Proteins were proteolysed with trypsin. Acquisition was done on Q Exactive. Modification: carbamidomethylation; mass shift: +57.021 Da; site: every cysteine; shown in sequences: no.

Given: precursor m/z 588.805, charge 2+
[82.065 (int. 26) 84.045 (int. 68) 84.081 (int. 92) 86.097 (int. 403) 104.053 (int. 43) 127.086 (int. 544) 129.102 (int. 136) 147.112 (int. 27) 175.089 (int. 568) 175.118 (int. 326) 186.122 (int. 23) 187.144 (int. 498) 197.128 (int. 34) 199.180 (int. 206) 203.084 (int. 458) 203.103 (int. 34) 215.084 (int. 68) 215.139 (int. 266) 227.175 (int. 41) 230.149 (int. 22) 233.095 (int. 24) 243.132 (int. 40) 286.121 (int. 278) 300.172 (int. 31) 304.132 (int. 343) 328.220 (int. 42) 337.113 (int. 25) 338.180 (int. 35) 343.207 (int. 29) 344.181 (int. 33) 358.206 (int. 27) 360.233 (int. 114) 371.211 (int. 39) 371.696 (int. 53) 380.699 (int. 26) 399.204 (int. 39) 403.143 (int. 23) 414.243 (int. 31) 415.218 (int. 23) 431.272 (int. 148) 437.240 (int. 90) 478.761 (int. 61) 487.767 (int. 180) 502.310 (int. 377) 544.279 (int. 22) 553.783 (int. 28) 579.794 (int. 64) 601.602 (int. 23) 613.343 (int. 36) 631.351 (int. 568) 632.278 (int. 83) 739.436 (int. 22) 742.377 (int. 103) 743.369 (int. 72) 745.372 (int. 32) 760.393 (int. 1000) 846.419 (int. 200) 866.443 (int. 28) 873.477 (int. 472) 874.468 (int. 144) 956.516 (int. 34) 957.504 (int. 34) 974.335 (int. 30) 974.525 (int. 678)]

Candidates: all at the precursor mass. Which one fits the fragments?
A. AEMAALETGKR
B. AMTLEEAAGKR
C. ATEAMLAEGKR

The peptide is AMTLEEAAGKR (B).

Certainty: very high, 99%
Labelled peaks: 175.118: y1 +R | 360.233: y3 +GK | 431.272: y4 +A | 502.310: y5 +A | 631.351: y6 +E | 760.393: y7 +E | 380.699: y7++ | 873.477: y8 +L | 437.240: y8++ | 974.525: y9 +T | 487.767: y9++ | 203.084: b2 +AM | 304.132: b3 +T | 343.207: y3-NH3 | 414.243: y4-NH3 | 613.343: y6-H2O | 742.377: y7-H2O | 743.369: y7-NH3 | 371.696: y7-H2O++ | 956.516: y9-H2O | 957.504: y9-NH3 | 478.761: y9-H2O++ | 544.279: y10-H2O++ | 286.121: b3-H2O | 399.204: b4-H2O | 175.089: a2 | 579.794: parent-H2O++ | 186.122: internal-GK | 187.144: internal-TL-CO | 197.128: internal-TL-H2O | 215.084: internal-MT-H2O | 215.139: internal-TL | 233.095: internal-MT | 243.132: internal-LE | 344.181: internal-TLE | 84.045: imm(E-H2O) | 84.081: imm(K-NH3) | 86.097: imm(L/I) | 104.053: imm(M)